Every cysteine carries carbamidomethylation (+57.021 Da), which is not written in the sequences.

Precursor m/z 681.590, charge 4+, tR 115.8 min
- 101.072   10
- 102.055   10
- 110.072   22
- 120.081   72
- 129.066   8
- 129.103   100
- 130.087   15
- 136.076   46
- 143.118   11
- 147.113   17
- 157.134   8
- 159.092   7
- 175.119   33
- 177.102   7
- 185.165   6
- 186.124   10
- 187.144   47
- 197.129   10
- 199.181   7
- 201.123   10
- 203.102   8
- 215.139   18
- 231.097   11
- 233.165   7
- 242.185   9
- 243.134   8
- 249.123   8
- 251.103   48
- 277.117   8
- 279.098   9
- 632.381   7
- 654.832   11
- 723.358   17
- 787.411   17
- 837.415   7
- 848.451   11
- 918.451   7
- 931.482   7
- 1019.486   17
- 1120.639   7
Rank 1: TLTELKSDFDKHTDRFLSLEGDR, probability 0.90
Modifications: none
Matched intensity: 40%
Measured neutral mass: 2722.331 Da
Explained peaks: 102.055 immonium E, 110.072 immonium H, 120.081 immonium F, 175.119 y1, 187.144 a2, 197.129 b2-H2O, 215.139 b2, 654.832 y11(2+), 723.358 y12(2+), 787.411 y13(2+), 918.451 y15(2+), 1019.486 y17(2+)

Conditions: The sample analysed here came from Homo sapiens. Sample conditions: strain: primary human umbilical vein endothelial cells (HUVEC); material: cells; extract: nuclear protein fraction; treatment: untreated control; method: Q Exactive, data-dependent label-free. Proteins were subjected to digestion with trypsin. Fragmentation = HCD.